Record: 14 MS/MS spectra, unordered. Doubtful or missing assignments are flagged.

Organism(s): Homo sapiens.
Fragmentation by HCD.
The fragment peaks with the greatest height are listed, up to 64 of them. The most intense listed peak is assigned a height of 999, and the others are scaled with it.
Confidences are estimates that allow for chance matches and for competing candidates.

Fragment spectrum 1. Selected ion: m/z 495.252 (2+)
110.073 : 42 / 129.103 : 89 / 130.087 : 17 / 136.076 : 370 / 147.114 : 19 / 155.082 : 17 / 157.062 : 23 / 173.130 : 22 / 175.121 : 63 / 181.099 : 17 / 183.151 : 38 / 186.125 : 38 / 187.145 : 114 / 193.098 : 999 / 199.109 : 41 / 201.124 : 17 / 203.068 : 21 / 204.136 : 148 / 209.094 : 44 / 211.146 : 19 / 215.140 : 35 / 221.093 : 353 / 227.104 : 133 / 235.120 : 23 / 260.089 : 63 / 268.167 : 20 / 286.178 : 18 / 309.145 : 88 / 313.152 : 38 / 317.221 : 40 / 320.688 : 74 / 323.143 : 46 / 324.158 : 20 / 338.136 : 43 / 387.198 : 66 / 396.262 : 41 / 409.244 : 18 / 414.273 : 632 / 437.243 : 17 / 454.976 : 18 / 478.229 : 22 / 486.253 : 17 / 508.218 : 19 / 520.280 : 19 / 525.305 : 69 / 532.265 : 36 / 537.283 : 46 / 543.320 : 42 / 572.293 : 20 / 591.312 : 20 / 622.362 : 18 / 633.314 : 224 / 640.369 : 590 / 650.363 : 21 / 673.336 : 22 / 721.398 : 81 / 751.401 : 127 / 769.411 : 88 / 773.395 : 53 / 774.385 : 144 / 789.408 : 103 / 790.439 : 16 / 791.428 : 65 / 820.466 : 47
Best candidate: GYEPEPLGK (99%)
PTMs: none | Order taken from the database: G1-Y2
Peak assignments: 147.114 -> y1; 204.136 -> y2; 317.221 -> y3; 414.273 -> y4; 543.320 -> y5; 640.369 -> y6; 320.688 -> y6++; 769.411 -> y7; 221.093 -> b2; 129.103 -> y1-H2O; 130.087 -> y1-NH3; 186.125 -> y2-H2O; 396.262 -> y4-H2O; 525.305 -> y5-H2O; 622.362 -> y6-H2O; 751.401 -> y7-H2O; 193.098 -> a2; 486.253 -> p-H2O++; 183.151 -> internal-PL-CO; 199.109 -> internal-EP-CO; 209.094 -> internal-EP-H2O; 211.146 -> internal-PL; 227.104 -> internal-EP; 268.167 -> internal-PLG; 324.158 -> internal-PEP; 437.243 -> internal-PEPL; 136.076 -> imm. Y

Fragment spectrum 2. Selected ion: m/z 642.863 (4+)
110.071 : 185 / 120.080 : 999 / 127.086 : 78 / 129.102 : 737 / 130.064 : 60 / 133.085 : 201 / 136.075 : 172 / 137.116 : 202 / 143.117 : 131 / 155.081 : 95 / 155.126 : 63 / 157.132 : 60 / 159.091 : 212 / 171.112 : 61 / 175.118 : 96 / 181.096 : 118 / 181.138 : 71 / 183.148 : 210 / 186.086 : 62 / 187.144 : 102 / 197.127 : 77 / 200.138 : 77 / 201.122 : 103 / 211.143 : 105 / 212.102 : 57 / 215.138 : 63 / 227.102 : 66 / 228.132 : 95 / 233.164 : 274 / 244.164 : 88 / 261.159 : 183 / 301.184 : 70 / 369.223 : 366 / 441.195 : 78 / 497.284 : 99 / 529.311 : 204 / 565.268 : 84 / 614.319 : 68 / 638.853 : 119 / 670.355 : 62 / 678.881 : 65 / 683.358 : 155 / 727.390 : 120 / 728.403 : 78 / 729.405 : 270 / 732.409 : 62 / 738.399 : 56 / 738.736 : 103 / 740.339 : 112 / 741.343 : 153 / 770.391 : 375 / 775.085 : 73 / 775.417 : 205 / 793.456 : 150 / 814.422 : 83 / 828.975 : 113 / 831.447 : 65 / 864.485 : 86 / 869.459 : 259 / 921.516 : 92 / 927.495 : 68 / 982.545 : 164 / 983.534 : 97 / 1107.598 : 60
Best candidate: KVQSGNINAAKTIADIIRTC[Carbamidomethyl]LGPK (99%)
PTMs: carbamidomethylation on C20 | Order taken from the database: K1-Q3, S4-N6, I13-D15, R18-L21, P23-K24
Peak assignments: 244.164 -> y2; 301.184 -> y3; 831.447 -> y7; 529.311 -> y9++; 678.881 -> y12++; 729.405 -> y13++; 793.456 -> y14++; 828.975 -> y15++; 864.485 -> y16++; 921.516 -> y17++; 738.399 -> y21+++; 614.319 -> b6; 983.534 -> b10; 129.102 -> y1-H2O; 814.422 -> y7-NH3; 927.495 -> y8-NH3; 211.143 -> b2-NH3; 738.736 -> y21+++ 13C

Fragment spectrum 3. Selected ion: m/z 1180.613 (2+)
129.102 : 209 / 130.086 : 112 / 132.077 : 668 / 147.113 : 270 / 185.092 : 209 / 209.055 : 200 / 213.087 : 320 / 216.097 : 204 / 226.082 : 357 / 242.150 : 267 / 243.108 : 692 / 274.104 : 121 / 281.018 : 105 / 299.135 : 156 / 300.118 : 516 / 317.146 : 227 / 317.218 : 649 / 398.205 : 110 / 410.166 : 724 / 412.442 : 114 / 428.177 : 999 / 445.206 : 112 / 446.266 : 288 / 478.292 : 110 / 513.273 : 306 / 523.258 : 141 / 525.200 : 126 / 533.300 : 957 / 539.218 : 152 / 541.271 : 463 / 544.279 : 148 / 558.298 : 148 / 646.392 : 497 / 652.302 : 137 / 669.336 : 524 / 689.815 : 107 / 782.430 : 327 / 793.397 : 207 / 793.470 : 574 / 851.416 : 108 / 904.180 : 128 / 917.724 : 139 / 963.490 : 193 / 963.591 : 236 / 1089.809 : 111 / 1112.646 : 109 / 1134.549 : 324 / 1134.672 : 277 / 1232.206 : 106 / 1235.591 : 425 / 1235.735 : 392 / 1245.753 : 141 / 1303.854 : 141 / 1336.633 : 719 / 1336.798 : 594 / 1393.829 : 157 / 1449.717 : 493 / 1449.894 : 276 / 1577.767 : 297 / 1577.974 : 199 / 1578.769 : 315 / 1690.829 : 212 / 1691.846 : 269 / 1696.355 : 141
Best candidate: NQPDSQLQLTTGNGLFLSEGLK (60%); anything else (40%)
Peak assignments: 147.113 -> y1; 317.218 -> y3; 243.108 -> b2; 129.102 -> y1-H2O; 130.086 -> y1-NH3; 226.082 -> b2-NH3

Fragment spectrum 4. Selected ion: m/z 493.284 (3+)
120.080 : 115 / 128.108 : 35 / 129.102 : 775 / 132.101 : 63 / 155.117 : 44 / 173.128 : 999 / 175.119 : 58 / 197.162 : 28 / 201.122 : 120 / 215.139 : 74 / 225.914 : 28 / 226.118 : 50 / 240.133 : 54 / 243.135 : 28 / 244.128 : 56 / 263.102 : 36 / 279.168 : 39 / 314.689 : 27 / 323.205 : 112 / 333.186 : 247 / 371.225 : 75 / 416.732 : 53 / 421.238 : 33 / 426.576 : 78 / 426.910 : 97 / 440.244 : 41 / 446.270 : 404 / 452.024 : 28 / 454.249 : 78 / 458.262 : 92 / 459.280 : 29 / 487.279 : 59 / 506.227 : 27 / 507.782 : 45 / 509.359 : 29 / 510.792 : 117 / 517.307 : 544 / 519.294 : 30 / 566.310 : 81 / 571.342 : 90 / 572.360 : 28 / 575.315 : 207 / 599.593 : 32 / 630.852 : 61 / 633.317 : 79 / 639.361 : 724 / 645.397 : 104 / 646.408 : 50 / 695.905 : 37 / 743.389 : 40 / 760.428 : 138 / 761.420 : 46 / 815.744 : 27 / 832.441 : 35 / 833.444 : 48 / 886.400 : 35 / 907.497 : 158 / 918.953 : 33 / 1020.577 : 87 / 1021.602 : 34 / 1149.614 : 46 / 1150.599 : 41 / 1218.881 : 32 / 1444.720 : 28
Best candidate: SIKEIFDKAISAR (99%)
PTMs: none | Order taken from the database: S11-A12
Peak assignments: 175.119 -> y1; 333.186 -> y3; 446.270 -> y4; 517.307 -> y5; 645.397 -> y6; 323.205 -> y6++; 760.428 -> y7; 907.497 -> y8; 454.249 -> y8++; 1020.577 -> y9; 510.792 -> y9++; 1149.614 -> y10; 575.315 -> y10++; 639.361 -> y11++; 426.576 -> y11+++; 695.905 -> y12++; 201.122 -> b2; 458.262 -> b4; 571.342 -> b5; 833.444 -> b7; 314.689 -> y6-NH3++; 566.310 -> y10-H2O++; 630.852 -> y11-NH3++; 440.244 -> b4-H2O; 507.782 -> b9-H2O++; 173.128 -> a2; 487.279 -> p-H2O+++; 215.139 -> internal-EI-CO; 243.135 -> internal-EI; 244.128 -> internal-DK; 263.102 -> internal-FD; 371.225 -> internal-IKE; 120.080 -> imm. F; 426.910 -> y11+++ 13C

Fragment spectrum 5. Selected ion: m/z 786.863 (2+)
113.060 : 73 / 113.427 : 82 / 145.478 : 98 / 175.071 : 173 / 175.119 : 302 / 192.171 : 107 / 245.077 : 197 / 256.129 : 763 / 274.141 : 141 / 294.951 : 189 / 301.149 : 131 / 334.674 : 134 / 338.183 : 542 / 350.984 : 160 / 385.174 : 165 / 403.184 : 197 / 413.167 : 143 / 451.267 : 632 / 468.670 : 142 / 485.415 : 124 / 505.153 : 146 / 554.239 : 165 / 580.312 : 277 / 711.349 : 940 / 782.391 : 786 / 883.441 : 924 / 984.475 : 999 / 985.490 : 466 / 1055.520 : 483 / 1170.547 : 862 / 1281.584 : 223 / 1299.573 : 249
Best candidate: SSVEDATTAMELYR (99%)
PTMs: none | Order taken from the database: none
Peak assignments: 175.119 -> y1; 338.183 -> y2; 451.267 -> y3; 580.312 -> y4; 711.349 -> y5; 782.391 -> y6; 883.441 -> y7; 984.475 -> y8; 1055.520 -> y9; 1170.547 -> y10; 1299.573 -> y11; 175.071 -> b2; 274.141 -> b3; 403.184 -> b4; 1281.584 -> y11-H2O; 256.129 -> b3-H2O; 385.174 -> b4-H2O; 245.077 -> internal-ED

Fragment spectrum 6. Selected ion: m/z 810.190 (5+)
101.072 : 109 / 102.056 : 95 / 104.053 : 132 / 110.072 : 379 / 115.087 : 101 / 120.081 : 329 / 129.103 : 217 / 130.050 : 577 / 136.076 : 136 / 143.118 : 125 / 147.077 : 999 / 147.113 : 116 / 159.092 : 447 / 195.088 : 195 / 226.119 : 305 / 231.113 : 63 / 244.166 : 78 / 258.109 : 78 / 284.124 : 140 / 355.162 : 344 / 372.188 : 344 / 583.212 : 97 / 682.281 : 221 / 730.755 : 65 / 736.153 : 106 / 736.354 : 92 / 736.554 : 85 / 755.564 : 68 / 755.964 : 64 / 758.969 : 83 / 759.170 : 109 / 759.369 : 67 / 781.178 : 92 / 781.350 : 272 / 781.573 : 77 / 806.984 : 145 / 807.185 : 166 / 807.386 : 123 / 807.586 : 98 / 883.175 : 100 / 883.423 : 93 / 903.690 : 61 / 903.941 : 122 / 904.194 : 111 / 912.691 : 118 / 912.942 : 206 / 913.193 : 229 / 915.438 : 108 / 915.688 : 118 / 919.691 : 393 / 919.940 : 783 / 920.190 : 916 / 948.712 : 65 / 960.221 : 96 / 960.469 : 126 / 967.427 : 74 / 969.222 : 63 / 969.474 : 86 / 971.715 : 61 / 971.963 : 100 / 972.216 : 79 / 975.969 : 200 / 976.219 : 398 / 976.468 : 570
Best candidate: HGTDDGVVWMNWKGSWYSMRKMSM[Oxidation]KIRPFFPQQ (20%); HGTDDGVVWMNWKGSWYSMRKM[Oxidation]SMKIRPFFPQQ (15%); HGTDDGVVWM[Oxidation]NWKGSWYSMRKMSMKIRPFFPQQ (15%); HGTDDGVVWMNWKGSWYSM[Oxidation]RKMSMKIRPFFPQQ (10%); anything else (40%)
Peak assignments under the best match: 147.077 -> y1; 372.188 -> y3; 195.088 -> b2; 583.212 -> b6; 682.281 -> b7; 781.350 -> b8; 967.427 -> b9; 130.050 -> y1-NH3; 258.109 -> y2-NH3; 355.162 -> y3-NH3; 101.072 -> imm. Q; 104.053 -> imm. M; 110.072 -> imm. H; 120.081 -> imm. F; 136.076 -> imm. Y; 159.092 -> imm. W

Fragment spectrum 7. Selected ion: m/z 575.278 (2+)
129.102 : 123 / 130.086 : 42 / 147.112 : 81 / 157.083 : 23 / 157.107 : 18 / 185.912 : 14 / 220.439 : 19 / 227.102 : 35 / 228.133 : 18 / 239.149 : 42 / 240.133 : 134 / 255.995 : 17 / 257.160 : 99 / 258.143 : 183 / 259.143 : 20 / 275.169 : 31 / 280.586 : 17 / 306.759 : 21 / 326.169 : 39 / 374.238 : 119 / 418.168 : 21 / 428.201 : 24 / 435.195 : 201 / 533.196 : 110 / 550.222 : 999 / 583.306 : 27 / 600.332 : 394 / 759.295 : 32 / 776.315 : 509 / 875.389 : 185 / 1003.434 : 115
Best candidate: RYDDPEVQK (85%); anything else (15%)
PTMs: none | Order taken from the database: R1-D3, P5-E6
Peak assignments: 147.112 -> y1; 275.169 -> y2; 374.238 -> y3; 600.332 -> y5; 435.195 -> b3; 550.222 -> b4; 776.315 -> b6; 875.389 -> b7; 1003.434 -> b8; 129.102 -> y1-H2O; 130.086 -> y1-NH3; 257.160 -> y2-H2O; 258.143 -> y2-NH3; 583.306 -> y5-NH3; 418.168 -> b3-NH3; 533.196 -> b4-NH3; 759.295 -> b6-NH3; 227.102 -> internal-PE; 228.133 -> internal-VQ; 326.169 -> internal-PEV

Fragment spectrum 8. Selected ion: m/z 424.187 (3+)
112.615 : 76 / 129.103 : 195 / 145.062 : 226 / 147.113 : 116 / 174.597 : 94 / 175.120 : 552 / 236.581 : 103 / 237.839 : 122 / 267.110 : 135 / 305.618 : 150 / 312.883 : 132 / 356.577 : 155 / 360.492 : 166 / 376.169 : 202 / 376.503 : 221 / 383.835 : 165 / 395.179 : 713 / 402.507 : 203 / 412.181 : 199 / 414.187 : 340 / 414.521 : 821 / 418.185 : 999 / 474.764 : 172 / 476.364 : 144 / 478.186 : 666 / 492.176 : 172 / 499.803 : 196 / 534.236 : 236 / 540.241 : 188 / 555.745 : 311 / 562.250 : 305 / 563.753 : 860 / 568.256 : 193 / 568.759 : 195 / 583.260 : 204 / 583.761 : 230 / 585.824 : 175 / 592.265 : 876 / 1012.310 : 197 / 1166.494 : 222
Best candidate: SGN[Deamidated]GYTQSHYR (70%); SGNGYTQ[Deamidated]SHYR (10%); anything else (20%)
Peak assignments under the best match: 175.120 -> y1; 563.753 -> y9++; 376.169 -> y9+++; 592.265 -> y10++; 395.179 -> y10+++; 145.062 -> b2; 1166.494 -> y10-NH3; 583.260 -> y10-H2O++; 418.185 -> p-H2O+++; 376.503 -> y9+++ 13C; 583.761 -> y10-H2O++ 13C

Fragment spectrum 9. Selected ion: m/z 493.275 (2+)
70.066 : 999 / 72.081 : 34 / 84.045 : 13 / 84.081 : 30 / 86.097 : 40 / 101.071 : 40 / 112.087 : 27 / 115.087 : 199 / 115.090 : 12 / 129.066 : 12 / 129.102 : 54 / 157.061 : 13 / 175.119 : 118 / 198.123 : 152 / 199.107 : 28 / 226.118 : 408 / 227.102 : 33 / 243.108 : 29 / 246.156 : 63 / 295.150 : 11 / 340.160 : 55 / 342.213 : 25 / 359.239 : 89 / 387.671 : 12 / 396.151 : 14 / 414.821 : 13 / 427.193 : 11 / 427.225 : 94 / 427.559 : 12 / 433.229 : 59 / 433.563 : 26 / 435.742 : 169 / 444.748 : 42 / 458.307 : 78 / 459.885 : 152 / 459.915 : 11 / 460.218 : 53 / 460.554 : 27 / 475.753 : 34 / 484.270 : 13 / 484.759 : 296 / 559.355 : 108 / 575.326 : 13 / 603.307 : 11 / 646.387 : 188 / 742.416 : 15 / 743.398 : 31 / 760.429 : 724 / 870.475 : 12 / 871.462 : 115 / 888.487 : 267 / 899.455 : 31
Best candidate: PQNSTVLAR (99%)
PTMs: none | Order taken from the database: none
Peak assignments: 175.119 -> y1; 246.156 -> y2; 359.239 -> y3; 458.307 -> y4; 559.355 -> y5; 646.387 -> y6; 760.429 -> y7; 888.487 -> y8; 444.748 -> y8++; 226.118 -> b2; 340.160 -> b3; 427.193 -> b4; 342.213 -> y3-NH3; 742.416 -> y7-H2O; 743.398 -> y7-NH3; 870.475 -> y8-H2O; 871.462 -> y8-NH3; 435.742 -> y8-H2O++; 198.123 -> a2; 484.270 -> p-H2O++; 484.759 -> p-NH3++; 243.108 -> internal-QN; 70.066 -> imm. P; 72.081 -> imm. V; 84.045 -> imm. Q-NH3; 86.097 -> imm. L/I; 101.071 -> imm. Q; 112.087 -> imm. R-NH3

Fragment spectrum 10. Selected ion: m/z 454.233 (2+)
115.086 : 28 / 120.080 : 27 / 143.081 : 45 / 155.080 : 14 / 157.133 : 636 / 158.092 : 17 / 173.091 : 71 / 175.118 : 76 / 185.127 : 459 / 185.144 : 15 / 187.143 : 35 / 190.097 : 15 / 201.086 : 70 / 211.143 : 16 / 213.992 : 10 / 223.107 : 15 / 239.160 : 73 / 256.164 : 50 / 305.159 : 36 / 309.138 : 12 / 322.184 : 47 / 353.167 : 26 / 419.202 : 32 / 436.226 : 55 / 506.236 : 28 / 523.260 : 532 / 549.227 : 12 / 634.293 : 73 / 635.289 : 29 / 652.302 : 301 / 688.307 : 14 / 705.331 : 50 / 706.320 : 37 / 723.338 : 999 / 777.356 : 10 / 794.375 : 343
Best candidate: LAAESNFR (99%)
PTMs: none | Order taken from the database: none
Peak assignments: 175.118 -> y1; 322.184 -> y2; 436.226 -> y3; 523.260 -> y4; 652.302 -> y5; 723.338 -> y6; 794.375 -> y7; 185.127 -> b2; 256.164 -> b3; 158.092 -> y1-NH3; 305.159 -> y2-NH3; 419.202 -> y3-NH3; 506.236 -> y4-NH3; 634.293 -> y5-H2O; 705.331 -> y6-H2O; 353.167 -> y6-H2O++; 157.133 -> a2; 115.086 -> internal-AA-CO; 143.081 -> internal-AA; 173.091 -> internal-AE-CO; 201.086 -> internal-AE; 120.080 -> imm. F

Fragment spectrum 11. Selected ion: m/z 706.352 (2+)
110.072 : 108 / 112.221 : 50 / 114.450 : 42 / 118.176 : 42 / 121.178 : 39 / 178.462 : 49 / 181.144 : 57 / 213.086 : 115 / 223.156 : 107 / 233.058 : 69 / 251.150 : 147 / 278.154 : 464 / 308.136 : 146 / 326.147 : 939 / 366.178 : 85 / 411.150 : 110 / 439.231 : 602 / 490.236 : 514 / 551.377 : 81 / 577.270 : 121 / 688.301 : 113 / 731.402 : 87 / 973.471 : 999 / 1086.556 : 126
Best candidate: TSHLPVAESPDMK (90%)
PTMs: none | Order taken from the database: T1-H3, P5-E8, P10-D11, M12-K13
Peak assignments: 278.154 -> y2; 490.236 -> y4; 577.270 -> y5; 973.471 -> y9; 1086.556 -> y10; 326.147 -> b3; 439.231 -> b4; 688.301 -> y6-H2O; 308.136 -> b3-H2O; 223.156 -> internal-HL-CO; 251.150 -> internal-HL; 110.072 -> imm. H

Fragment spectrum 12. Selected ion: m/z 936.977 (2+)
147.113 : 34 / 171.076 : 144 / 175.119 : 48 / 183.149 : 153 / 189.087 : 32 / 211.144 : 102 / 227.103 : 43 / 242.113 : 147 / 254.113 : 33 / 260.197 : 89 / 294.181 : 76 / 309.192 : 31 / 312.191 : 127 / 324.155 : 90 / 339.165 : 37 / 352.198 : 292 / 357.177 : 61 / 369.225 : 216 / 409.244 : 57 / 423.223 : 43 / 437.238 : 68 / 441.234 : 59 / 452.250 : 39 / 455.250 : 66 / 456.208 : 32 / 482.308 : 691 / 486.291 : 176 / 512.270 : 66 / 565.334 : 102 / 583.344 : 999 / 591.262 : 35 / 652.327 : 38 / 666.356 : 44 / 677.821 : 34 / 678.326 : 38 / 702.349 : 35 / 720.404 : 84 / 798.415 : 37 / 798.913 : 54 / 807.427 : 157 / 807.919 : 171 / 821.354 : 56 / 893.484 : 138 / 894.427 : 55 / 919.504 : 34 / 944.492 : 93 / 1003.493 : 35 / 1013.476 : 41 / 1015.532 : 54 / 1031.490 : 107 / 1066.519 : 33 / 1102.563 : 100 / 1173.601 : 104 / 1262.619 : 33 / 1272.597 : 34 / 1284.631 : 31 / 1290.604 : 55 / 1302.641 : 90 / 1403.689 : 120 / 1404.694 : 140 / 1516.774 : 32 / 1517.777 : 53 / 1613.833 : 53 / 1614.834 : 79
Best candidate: TSAPLTEASAHSHPPEIK (99%)
PTMs: none | Order taken from the database: T1-S2, P15-E16
Peak assignments: 147.113 -> y1; 260.197 -> y2; 486.291 -> y4; 583.344 -> y5; 720.404 -> y6; 944.492 -> y8; 1015.532 -> y9; 1102.563 -> y10; 1173.601 -> y11; 1302.641 -> y12; 1403.689 -> y13; 702.349 -> y13++; 1516.774 -> y14; 1613.833 -> y15; 189.087 -> b2; 357.177 -> b4; 1066.519 -> b11; 1290.604 -> b13; 565.334 -> y5-H2O; 1284.631 -> y12-H2O; 798.415 -> y15-H2O++; 171.076 -> b2-H2O; 242.113 -> b3-H2O; 339.165 -> b4-H2O; 452.250 -> b5-H2O; 1272.597 -> b13-H2O; 1262.619 -> a13; 183.149 -> internal-PL-CO; 211.144 -> internal-PL; 227.103 -> internal-PE; 294.181 -> internal-PLT-H2O; 312.191 -> internal-PLT; 324.155 -> internal-PPE; 437.238 -> internal-PPEI; 441.234 -> internal-PLTE; 512.270 -> internal-PLTEA; 798.913 -> y15-H2O++ 13C; 1404.694 -> y13 13C; 1517.777 -> y14 13C; 1614.834 -> y15 13C

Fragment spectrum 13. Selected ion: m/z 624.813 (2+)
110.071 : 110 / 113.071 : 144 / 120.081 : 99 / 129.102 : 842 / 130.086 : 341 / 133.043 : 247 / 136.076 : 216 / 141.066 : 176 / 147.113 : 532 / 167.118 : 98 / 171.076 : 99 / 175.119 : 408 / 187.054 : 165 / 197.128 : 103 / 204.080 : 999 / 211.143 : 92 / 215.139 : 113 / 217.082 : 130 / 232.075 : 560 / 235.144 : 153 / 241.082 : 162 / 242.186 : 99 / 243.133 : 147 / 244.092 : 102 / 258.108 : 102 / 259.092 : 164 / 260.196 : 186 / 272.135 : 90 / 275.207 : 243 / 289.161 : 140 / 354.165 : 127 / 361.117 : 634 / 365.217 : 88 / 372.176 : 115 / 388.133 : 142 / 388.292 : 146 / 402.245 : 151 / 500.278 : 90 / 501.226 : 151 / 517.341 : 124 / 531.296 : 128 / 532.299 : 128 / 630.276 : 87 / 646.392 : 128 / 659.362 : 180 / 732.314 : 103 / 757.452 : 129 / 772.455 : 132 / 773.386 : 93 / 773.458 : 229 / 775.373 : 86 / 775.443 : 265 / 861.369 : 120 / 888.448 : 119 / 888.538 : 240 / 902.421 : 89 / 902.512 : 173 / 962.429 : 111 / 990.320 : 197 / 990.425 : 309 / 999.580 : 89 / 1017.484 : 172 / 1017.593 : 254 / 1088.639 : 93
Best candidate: [Carbamyl]-MGELEEELKK (99%)
PTMs: carbamylation on the N-terminus | Order taken from the database: M1-G2, L4-E7
Peak assignments: 147.113 -> y1; 275.207 -> y2; 388.292 -> y3; 232.075 -> b2; 361.117 -> b3; 129.102 -> y1-H2O; 130.086 -> y1-NH3; 204.080 -> a2; 354.165 -> internal-ELE-H2O; 372.176 -> internal-ELE; 388.133 -> internal-EEE

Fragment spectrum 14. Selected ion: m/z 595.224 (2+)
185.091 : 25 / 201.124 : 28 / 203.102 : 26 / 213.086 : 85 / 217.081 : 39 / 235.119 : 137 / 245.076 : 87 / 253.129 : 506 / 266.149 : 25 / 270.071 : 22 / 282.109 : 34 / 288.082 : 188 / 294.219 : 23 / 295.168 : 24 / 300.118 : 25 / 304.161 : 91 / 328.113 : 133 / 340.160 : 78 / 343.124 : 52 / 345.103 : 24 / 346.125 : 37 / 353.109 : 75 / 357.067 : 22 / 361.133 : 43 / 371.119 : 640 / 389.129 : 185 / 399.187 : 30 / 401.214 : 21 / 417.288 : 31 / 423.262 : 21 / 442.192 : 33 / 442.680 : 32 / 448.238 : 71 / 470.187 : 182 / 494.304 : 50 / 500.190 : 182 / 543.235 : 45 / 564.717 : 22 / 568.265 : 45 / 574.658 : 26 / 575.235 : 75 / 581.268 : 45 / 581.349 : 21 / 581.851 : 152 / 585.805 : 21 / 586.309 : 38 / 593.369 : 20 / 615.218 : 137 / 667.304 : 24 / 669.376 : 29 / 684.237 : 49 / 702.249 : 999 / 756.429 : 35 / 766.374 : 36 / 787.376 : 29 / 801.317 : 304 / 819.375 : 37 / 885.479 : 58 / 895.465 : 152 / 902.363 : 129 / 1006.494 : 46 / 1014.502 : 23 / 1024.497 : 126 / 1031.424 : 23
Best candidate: [Carbamyl]-DETVSDC[Carbamidomethyl]SPH (99%)
PTMs: carbamylation on the N-terminus and carbamidomethylation on C7 | Order taken from the database: D1-E2, P9-H10
Peak assignments: 253.129 -> y2; 340.160 -> y3; 500.190 -> y4; 615.218 -> y5; 702.249 -> y6; 801.317 -> y7; 902.363 -> y8; 288.082 -> b2; 389.129 -> b3; 575.235 -> b5; 235.119 -> y2-H2O; 684.237 -> y6-H2O; 442.680 -> y8-H2O++; 270.071 -> b2-H2O; 371.119 -> b3-H2O; 470.187 -> b4-H2O; 361.133 -> a3; 185.091 -> internal-SP; 201.124 -> internal-TV